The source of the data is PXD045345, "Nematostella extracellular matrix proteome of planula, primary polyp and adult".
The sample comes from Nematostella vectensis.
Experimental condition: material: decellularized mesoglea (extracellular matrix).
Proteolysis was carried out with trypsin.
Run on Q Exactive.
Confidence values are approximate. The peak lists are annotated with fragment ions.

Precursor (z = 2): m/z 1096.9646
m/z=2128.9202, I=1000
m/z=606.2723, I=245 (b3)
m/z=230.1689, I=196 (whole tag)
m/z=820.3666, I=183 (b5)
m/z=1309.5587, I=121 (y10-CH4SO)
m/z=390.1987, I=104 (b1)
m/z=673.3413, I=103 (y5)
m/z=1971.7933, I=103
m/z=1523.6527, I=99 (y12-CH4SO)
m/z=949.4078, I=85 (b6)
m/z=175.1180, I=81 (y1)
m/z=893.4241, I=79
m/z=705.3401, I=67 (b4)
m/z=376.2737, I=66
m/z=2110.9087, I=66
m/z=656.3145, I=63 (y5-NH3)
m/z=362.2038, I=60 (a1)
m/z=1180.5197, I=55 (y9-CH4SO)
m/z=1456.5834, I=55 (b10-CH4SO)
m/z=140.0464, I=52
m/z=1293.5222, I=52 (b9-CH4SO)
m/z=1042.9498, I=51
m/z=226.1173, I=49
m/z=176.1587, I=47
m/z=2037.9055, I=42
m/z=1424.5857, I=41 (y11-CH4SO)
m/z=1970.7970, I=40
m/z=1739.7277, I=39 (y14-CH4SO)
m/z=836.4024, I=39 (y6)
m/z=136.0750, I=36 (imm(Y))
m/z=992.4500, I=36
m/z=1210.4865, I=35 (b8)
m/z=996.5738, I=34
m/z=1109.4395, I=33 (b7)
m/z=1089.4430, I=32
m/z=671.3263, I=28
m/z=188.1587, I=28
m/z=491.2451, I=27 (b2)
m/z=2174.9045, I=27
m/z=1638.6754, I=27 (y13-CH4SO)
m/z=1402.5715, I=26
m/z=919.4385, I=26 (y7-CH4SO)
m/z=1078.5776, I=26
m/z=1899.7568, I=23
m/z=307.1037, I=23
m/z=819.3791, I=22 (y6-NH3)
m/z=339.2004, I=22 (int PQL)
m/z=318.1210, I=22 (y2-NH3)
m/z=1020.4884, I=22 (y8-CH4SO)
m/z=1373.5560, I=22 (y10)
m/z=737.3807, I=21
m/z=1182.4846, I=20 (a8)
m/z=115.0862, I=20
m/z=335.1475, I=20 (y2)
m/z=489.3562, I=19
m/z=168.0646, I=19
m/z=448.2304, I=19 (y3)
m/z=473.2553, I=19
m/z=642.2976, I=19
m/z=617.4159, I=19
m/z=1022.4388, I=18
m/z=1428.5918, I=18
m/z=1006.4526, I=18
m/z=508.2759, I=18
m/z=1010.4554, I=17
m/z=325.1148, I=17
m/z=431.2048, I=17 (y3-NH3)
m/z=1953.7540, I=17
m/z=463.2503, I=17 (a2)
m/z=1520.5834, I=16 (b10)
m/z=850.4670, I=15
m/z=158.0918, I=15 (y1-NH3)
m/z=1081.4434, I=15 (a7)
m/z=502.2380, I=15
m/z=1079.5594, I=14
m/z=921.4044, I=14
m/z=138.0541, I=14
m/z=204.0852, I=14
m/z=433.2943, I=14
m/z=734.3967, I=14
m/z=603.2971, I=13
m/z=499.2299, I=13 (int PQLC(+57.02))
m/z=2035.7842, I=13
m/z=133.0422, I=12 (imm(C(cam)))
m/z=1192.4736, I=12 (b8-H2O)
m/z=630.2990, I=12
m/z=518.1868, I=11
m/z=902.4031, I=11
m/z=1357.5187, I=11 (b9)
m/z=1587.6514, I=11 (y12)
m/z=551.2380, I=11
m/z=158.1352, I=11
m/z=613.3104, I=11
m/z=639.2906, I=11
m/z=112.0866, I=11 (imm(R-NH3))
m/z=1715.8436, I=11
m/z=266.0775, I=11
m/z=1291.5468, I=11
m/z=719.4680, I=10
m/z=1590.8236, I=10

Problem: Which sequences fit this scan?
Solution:
#1 (+229.16)-C(+57.02)TDVDEC(+57.02)TM(+15.99)YPQLC(+57.02)R - 99%

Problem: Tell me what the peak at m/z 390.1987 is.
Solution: What appears at m/z 390.1987 is b1, namely the first residue (C), charge 1+.